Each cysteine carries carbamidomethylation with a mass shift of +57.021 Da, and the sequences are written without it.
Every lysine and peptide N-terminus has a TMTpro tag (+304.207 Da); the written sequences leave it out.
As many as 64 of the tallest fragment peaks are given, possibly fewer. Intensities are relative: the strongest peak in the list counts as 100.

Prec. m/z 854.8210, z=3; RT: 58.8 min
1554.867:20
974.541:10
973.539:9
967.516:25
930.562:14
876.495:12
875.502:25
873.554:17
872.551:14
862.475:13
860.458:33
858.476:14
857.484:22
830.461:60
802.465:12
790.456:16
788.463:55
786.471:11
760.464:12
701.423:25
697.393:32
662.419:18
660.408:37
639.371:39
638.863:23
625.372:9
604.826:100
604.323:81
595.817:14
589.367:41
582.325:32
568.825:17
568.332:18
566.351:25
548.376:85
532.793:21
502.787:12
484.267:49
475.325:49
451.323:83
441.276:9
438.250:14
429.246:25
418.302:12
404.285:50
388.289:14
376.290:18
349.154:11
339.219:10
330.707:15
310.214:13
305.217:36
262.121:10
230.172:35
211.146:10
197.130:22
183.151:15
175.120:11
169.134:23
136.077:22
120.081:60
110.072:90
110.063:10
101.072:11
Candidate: VANAQSFNAIGVLIYMDK
Conf.: 99%
Alternative assignments: none
Calculated monoisotopic mass: 2561.4173 Da
Precursor error: +9.3 ppm
Matched intensity: 37%
Measured neutral mass: 2561.441 Da
Identified fragments:
y1 451.323
immonium F 120.081
b5 788.463
b1 404.285
b2 475.325
b3 589.367
b4 660.408
tag ion 305.217
y4 860.458
y3 697.393
y2 566.351
b6 875.502
immonium Y 136.077
b6-H2O 857.484
a1 376.290
b6-NH3 858.476
a5 760.464
internal-SFN 349.154
immonium Q 101.072
y5 isotope 974.541
y5 973.539

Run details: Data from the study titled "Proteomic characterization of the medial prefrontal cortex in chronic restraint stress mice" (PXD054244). The sample was obtained from Mus musculus. For digestion, trypsin was used. The instrument was Orbitrap Fusion Lumos.